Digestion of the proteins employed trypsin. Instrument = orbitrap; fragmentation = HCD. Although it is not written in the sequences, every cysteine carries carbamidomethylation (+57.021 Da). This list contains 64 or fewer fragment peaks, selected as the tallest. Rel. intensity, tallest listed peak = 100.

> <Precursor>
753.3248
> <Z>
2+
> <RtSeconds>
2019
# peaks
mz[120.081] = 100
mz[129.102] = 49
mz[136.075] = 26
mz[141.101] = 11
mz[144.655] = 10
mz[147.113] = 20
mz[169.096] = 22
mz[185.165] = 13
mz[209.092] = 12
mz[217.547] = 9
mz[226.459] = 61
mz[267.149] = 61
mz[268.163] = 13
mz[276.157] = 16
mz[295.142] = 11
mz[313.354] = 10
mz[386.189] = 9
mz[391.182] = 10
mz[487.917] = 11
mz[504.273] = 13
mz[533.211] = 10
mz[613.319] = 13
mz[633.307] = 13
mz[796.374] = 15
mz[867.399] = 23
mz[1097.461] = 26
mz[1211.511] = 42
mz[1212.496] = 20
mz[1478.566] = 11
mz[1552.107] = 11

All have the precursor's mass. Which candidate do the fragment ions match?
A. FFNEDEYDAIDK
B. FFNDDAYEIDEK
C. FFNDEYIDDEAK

FFNDDAYEIDEK, labeled B. Counting the matched b and y ions gives 4 for A, 10 for B and 4 for C.

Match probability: 0.99
Ion assignments:
m/z 120.08: imm F
m/z 129.10: y1-H2O
m/z 136.08: imm Y
m/z 147.11: y1
m/z 267.15: a2
m/z 276.16: y2
m/z 295.14: b2
m/z 391.18: y3
m/z 504.27: y4
m/z 633.31: y5
m/z 796.37: y6
m/z 867.40: y7
m/z 1097.46: y9
m/z 1211.51: y10
m/z 1212.50: b10-H2O